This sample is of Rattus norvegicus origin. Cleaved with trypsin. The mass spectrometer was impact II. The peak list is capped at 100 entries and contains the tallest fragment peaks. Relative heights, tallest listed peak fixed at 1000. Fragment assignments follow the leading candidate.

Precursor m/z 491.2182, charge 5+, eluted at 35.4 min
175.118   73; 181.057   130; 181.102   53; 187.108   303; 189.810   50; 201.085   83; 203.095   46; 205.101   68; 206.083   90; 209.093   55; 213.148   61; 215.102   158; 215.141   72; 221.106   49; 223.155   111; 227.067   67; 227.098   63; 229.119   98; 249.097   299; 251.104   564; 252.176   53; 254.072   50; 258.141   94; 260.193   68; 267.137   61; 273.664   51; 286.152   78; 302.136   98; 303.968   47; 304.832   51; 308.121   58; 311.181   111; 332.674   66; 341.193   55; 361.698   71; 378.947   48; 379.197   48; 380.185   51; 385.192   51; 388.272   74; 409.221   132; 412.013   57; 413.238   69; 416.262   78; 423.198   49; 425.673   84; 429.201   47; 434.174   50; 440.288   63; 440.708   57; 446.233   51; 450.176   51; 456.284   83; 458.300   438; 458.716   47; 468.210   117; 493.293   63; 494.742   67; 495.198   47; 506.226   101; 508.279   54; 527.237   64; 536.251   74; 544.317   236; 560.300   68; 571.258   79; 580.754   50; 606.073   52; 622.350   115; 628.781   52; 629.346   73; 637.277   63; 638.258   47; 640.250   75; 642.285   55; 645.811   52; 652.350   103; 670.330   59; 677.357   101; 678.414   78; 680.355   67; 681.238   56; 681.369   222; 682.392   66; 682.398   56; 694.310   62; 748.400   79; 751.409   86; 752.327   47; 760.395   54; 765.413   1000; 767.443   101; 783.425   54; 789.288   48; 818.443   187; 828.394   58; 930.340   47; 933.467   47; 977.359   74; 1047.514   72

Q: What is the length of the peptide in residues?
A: 19 residues.

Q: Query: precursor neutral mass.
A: 2451.055 Da [(m/z − 1.00728) × 5].

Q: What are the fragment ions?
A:
mz,ion
175.118,y1
416.262,y3
544.317,y4
681.369,y5
341.193,y5 2+
818.443,y6
933.467,y7
1047.514,y8
645.811,y10 2+
828.394,y13 2+
286.152,y2-NH3
332.674,y5-NH3 2+
458.716,y7-NH3 2+
637.277,y10-NH3 2+
694.310,y11-H2O 2+
251.104,a2

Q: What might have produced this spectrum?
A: DYQDFQHLDNENDHHQLQR, probability 0.99